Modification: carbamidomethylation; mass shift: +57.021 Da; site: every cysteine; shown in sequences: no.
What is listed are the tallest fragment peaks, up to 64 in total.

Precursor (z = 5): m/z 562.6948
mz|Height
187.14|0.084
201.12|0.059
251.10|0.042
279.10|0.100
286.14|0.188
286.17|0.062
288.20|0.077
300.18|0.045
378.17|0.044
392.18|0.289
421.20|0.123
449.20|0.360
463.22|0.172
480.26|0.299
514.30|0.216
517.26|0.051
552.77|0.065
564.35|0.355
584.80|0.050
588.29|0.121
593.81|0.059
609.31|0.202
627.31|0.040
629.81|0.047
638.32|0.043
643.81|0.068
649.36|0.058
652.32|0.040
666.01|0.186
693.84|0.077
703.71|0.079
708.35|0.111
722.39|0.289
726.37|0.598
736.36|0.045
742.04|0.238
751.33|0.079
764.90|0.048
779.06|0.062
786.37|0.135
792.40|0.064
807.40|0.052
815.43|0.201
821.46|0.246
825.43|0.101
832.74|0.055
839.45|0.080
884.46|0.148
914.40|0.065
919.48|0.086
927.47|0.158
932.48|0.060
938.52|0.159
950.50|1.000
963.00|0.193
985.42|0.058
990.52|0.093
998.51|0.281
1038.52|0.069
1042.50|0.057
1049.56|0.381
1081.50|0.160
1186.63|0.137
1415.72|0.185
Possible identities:
#1 VTIGSQDLAASHTITQHVEVIEPHAR - almost certain
Modified residues: none; Formula: C121H197N37O40; Calculated mass: 2808.4519 Da; Intensity explained: 48%; Bond coverage: 17 of 25; Source protein: RNA helicase (PPAR00522_LOCUS9962, A0A7S0YFI4); Location: 377-402; Residues whose order the peaks leave open: V1-T2, G4-Q6, S11-H12, T15-Q16, P23-R26
Explained peaks: 201.12 [b2] | 480.26 [y4] | 584.80 [y10-H2O^2] | 593.81 [y10^2] | 609.31 [y5] | 666.01 [y18^3] | 703.71 [y19^3] | 708.35 [y12^2] | 722.39 [y6] | 742.04 [y20^3] | 764.90 [y13^2] | 815.43 [y14^2] | 821.46 [y7] | 832.74 [y23^3] | 927.47 [y16^2] | 932.48 [y8-H2O] | 950.50 [y8] | 963.00 [y17^2] | 998.51 [y18^2] | 1049.56 [y9] | 1186.63 [y10] | 1415.72 [y12]

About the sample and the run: The sample was prepared from Polytomella sp. SAG 198.80. Conditions of this sample: strain: SAG 198.80; material: cells; medium: HAP medium with acetate (1 gC/L); time: exponential growth phase. The sample was digested using trypsin. The instrument in this experiment was Q Exactive HF.